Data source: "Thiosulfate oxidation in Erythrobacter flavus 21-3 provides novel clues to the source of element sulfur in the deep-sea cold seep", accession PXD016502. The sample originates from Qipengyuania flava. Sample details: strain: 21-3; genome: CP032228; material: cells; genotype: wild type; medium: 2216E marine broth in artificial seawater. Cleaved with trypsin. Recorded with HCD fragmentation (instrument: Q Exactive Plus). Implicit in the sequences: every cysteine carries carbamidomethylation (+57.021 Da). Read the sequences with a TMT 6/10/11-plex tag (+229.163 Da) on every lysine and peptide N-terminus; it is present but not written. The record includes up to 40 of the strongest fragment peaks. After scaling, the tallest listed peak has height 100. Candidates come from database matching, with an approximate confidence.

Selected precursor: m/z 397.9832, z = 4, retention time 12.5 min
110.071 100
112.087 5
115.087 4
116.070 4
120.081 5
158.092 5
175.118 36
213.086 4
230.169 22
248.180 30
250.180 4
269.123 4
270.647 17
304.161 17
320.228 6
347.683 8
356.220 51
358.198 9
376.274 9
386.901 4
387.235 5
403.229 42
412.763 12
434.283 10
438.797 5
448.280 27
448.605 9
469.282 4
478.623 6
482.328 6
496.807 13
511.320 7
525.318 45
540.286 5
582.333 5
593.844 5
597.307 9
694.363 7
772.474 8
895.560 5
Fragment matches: 175.118 -> y1, 304.161 -> y2, 403.229 -> y3, 540.286 -> y4, 270.647 -> y4²⁺, 597.307 -> y5, 694.363 -> y6, 347.683 -> y6²⁺, 250.180 -> b2²⁺, 356.220 -> b4²⁺, 412.763 -> b5²⁺, 895.560 -> b6, 448.280 -> b6²⁺, 496.807 -> b7²⁺, 525.318 -> b8²⁺, 593.844 -> b9²⁺, 158.092 -> y1-NH3, 482.328 -> b2-NH3, 213.086 -> PD internal, 110.071 -> imm. H, 112.087 -> imm. R-NH3, 230.169 -> cleaved tag
ID: LRPDLAPGHVER
Confidence: 0.99
Also possible: none in contention
Elemental formula: C67[13C]4H118N21[15N]O19
Mass error: -0.7 ppm
Backbone bonds with an ion: 9 of 11
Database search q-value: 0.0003
Source protein: Peptidyl-prolyl cis-trans isomerase (D0Y83_13425, A0A222ETF7)
Location: 23-34